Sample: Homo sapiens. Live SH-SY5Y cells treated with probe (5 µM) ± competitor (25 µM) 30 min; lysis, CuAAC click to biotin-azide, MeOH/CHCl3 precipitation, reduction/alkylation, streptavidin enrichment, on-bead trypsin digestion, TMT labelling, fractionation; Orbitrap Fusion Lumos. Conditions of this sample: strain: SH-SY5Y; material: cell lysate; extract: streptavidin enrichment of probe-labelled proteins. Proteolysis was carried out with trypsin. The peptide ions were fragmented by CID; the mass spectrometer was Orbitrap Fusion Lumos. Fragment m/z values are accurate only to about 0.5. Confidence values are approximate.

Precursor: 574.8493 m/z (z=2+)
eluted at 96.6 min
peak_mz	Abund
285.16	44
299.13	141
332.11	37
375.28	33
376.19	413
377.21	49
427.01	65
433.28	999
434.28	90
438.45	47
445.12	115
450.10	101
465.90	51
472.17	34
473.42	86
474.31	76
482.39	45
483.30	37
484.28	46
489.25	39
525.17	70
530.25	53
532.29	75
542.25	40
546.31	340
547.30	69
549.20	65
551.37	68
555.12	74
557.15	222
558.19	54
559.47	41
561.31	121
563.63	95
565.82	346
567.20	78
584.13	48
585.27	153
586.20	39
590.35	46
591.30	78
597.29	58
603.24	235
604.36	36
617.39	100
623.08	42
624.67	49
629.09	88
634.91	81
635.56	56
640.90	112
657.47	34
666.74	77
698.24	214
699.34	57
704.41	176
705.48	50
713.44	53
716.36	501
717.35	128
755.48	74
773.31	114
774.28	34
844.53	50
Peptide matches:
- SMLLSAIGK[+229.1629] (99%)
Mods: a TMT 6/10/11-plex tag on K9; Precursor mass error: +0.2 ppm; Backbone bonds with an ion: 6 of 8; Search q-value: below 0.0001; Measured neutral mass: 1147.684 Da; Residues whose order the peaks leave open: S1-L3
Annotation: b3 = 332.11, y1 = 376.19, y1 13C = 377.21, y2 = 433.28, y2 13C = 434.28, b4 = 445.12, b5 = 532.29, y3 = 546.31, y3 13C = 547.30, p-18(2+) = 565.82, b6-18 = 585.27, b6-18 13C = 586.20, b6 = 603.24, b6 13C = 604.36, y4 = 617.39, b7-18 = 698.24, b7-18 13C = 699.34, y5 = 704.41, y5 13C = 705.48, b7 = 716.36, b7 13C = 717.35, b8 = 773.31, b8 13C = 774.28